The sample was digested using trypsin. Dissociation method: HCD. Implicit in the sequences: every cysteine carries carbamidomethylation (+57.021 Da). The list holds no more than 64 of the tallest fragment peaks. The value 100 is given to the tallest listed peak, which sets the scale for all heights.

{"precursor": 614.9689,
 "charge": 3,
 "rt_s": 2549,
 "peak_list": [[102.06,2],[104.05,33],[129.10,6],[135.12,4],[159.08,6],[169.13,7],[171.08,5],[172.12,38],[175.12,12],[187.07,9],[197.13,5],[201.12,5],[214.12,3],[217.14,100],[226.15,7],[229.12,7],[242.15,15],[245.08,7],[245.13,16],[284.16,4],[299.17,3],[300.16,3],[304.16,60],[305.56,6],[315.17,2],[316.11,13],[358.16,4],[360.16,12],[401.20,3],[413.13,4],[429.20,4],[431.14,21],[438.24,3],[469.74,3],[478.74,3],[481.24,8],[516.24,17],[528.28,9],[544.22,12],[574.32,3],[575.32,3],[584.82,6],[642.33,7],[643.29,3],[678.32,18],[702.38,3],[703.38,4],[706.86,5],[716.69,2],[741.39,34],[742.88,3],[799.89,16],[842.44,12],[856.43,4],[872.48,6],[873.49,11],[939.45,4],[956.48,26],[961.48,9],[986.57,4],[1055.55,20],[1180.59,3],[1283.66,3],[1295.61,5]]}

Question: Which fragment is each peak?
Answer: [(217.14, "a2"), (304.16, "y2"), (741.39, "y6"), (104.05, "Imm-M"), (956.48, "y8"), (431.14, "int(DAED)"), (1055.55, "y9"), (516.24, "y4"), (799.89, "y14^2+"), (245.13, "b2"), (316.11, "int(DAE)"), (360.16, "b3"), (842.44, "y7"), (175.12, "y1"), (187.07, "int(DA)"), (528.28, "y9^2+"), (229.12, "int(LD)"), (642.33, "y11^2+"), (226.15, "int(PK)"), (245.08, "int(ED)"), (159.08, "int(DA-CO)"), (584.82, "y10^2+"), (201.12, "int(LD-CO)"), (706.86, "y12^2+"), (939.45, "y8-NH3"), (856.43, "y15^2+"), (358.16, "int(EDI)"), (429.20, "int(LDAE)"), (469.74, "y8-H2O^2+"), (300.16, "int(LDA)"), (1283.66, "y11"), (214.12, "int(VN)"), (478.74, "y8^2+"), (438.24, "int(PKPD)"), (102.06, "Imm-E"), (315.17, "int(VNT)")]

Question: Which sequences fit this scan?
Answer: MLDAEDIVNTPKPDER
Estimated confidence: 99%

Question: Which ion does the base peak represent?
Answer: Peak at m/z 217.14, assigned a2: the first 2 residues (ML), charge 1+, minus CO.

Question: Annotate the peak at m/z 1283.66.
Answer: The ion y11 accounts for m/z 1283.66: the last 11 residues (DIVNTPKPDER), charge 1+.